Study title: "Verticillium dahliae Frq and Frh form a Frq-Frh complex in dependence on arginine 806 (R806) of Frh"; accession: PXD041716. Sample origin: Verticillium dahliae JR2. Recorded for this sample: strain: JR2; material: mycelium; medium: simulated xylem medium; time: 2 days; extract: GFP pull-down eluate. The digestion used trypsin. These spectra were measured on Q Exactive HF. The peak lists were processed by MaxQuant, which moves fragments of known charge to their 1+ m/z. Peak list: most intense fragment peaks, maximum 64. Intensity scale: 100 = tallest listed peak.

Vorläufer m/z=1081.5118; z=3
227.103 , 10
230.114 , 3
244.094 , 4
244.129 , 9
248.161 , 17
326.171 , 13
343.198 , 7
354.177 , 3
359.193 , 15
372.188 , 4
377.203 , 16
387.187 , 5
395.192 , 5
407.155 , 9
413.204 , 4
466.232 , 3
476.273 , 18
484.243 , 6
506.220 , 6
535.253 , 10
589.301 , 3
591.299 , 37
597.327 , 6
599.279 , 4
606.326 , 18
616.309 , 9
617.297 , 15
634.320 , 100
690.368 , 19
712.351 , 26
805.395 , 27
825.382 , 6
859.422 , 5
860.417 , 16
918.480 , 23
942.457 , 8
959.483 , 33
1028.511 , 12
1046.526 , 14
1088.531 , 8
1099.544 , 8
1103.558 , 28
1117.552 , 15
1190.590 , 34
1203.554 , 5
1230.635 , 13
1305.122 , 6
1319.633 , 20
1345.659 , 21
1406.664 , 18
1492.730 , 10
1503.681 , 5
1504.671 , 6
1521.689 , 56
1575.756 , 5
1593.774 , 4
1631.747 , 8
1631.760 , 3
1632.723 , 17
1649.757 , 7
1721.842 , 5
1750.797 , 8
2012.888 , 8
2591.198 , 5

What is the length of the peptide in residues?
It has 29 residues.

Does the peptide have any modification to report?
Yes. Reportable: deamidation on N16.

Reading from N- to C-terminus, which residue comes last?
Lysine (K).

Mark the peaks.
mz,ion
248.161,y2
377.203,y3
476.273,y4
591.299,y5
690.368,y6
805.395,y7
918.480,y8
1103.558,y10
1190.590,y11
1319.633,y12
1406.664,y13
1521.689,y14
1649.757,y15
825.382,y15^2+
1750.797,y16
2012.888,y18
1305.122,y24^2+
244.129,b2
372.188,b3
535.253,b4
634.320,b5
860.417,b7
959.483,b8
1046.526,b9
1117.552,b10
1230.635,b11
1345.659,b12
1492.730,b13
1593.774,b14
1721.842,b15
359.193,y3-H2O
1503.681,y14-H2O
1504.671,y14-NH3
1631.747,y15-H2O
1632.723,y15-NH3
2591.198,y24-H2O
227.103,b2-NH3
354.177,b3-H2O
616.309,b5-H2O
617.297,b5-NH3
942.457,b8-NH3
1028.511,b9-H2O
1099.544,b10-H2O
1575.756,b14-H2O
606.326,a5
230.114,internal-TQ
244.094,internal-DQ
326.171,internal-VPE
387.187,internal-EVSA
407.155,internal-DQY
413.204,internal-PEVS
484.243,internal-PEVSA
597.327,internal-PEVSAL

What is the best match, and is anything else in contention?
KDQYVPEVSALDFTQN[Deamidated]SESGQLDVDVETK, 0.99

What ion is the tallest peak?
Ion b5 is the peak at m/z 634.320: the first 5 residues (KDQYV), charge 1+.

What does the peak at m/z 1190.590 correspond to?
m/z 1190.590, ion y11, the last 11 residues (SGQLDVDVETK), charge 1+.

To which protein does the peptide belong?
40S ribosomal protein S17 (BJF96_g8573, A0A2J8BTM0), residues 81 to 109.

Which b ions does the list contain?
b2, b3, b4, b5, b7, b8, b9, b10, b11, b12, b13, b14 and b15.